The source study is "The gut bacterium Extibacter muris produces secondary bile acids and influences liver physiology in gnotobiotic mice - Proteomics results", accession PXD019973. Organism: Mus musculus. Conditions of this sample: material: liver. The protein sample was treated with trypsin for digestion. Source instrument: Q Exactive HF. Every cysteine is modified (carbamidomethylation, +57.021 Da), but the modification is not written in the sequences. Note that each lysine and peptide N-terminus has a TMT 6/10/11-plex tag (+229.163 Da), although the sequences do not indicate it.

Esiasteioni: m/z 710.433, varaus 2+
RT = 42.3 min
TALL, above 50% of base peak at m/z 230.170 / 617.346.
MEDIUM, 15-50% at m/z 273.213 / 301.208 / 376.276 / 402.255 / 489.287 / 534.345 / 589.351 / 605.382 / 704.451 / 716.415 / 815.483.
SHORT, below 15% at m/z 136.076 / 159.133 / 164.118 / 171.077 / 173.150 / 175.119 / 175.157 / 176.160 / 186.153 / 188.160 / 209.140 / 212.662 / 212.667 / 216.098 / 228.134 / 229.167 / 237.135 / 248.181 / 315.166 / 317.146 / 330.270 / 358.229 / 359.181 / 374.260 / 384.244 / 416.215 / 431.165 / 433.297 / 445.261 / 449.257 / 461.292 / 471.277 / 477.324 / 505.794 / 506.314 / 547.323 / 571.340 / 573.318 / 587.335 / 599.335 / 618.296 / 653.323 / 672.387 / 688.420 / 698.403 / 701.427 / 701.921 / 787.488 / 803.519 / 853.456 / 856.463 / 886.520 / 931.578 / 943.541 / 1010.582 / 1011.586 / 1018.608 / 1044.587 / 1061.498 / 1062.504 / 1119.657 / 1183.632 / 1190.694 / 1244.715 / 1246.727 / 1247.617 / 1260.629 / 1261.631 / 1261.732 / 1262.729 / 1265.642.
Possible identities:
* ATSQVVAGTK | 99%
Elemental formula: C56[13C]8H112N14[15N]2O19
Theoretical neutral mass: 1418.8499 Da
Share of listed intensity explained: 75%
Bond coverage: 9 of 9
Species: Mus musculus
Neutral mass: 1418.851 Da
Order taken from the database: none
Explained peaks:
216.10: internal SQ
228.13: internal QV
230.17: intact tag
273.21: a1+
301.21: b1+
315.17: internal SQV
317.15: internal TSQ
374.26: a2+
376.28: y1+
384.24: b2-H2O+
402.26: b2+
416.22: internal TSQV
461.29: a3+
471.28: b3-H2O+
477.32: y2+
489.29: b3+
534.35: y3+
589.35: a4+
599.34: b4-H2O+
605.38: y4+
617.35: b4+
688.42: a5+
698.40: b5-H2O+
701.43: precursor-H2O++
701.92: precursor-NH3++
704.45: y5+
716.42: b5+
787.49: a6+
803.52: y6+
815.48: b6+
886.52: b7+
931.58: y7+
943.54: b8+
1018.61: y8+
1044.59: b9+
1119.66: y9+